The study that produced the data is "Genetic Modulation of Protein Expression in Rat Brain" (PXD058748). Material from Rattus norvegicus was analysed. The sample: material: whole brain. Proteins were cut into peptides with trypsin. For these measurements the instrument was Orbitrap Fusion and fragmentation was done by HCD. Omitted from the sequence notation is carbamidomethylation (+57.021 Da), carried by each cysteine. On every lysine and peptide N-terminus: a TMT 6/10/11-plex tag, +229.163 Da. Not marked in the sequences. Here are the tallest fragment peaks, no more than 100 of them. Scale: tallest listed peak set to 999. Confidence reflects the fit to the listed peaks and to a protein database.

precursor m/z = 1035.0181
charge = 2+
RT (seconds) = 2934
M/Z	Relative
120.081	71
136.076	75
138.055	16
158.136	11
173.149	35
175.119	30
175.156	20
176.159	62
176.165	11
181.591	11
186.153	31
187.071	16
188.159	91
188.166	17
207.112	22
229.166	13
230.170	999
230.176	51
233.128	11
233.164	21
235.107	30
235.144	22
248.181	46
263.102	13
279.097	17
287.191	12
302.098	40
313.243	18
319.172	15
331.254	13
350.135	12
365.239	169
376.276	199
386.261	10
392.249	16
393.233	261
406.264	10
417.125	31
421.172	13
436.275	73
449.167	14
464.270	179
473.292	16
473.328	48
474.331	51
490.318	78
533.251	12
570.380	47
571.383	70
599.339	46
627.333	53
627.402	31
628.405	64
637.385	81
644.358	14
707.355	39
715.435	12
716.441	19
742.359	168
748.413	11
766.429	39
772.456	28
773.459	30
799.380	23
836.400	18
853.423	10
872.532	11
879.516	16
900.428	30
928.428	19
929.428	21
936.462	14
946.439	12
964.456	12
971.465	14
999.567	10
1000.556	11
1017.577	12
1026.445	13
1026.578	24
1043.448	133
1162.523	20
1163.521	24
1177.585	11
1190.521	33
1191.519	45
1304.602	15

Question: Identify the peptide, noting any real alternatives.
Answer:
* YAYDGEDFIEFNK (prob. 0.99)

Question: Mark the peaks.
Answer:
  120.081 imm F
  136.076 imm Y
  187.071 int. GE
  207.112 int. AY-CO
  230.170 whole tag
  235.107 int. AY
  263.102 int. DF
  279.097 int. YD
  302.098 int. DGE
  350.135 int. AYD
  365.239 a1+
  376.276 y1+
  393.233 b1+
  417.125 int. DGED
  436.275 a2+
  449.167 int. GEDF
  464.270 b2+
  473.292 y2-NH3+
  490.318 y2+
  599.339 a3+
  627.333 b3+
  637.385 y3+
  742.359 b4+
  748.413 y4-H2O+
  766.429 y4+
  799.380 b5+
  879.516 y5+
  900.428 a6+
  928.428 b6+
  929.428 b6+ isotope
  1026.578 y6+
  1043.448 b7+
  1162.523 a8+
  1163.521 a8+ isotope
  1190.521 b8+
  1191.519 b8+ isotope

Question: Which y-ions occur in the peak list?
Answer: y1, y2, y3, y4, y5 and y6.

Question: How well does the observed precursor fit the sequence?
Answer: Calculated m/z 1035.0170 implies an error of +1.0 ppm.

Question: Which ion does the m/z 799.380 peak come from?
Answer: Peak m/z 799.380 -> b5+: the first 5 residues (YAYDG), charge 1+.

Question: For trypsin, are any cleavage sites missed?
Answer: It has none.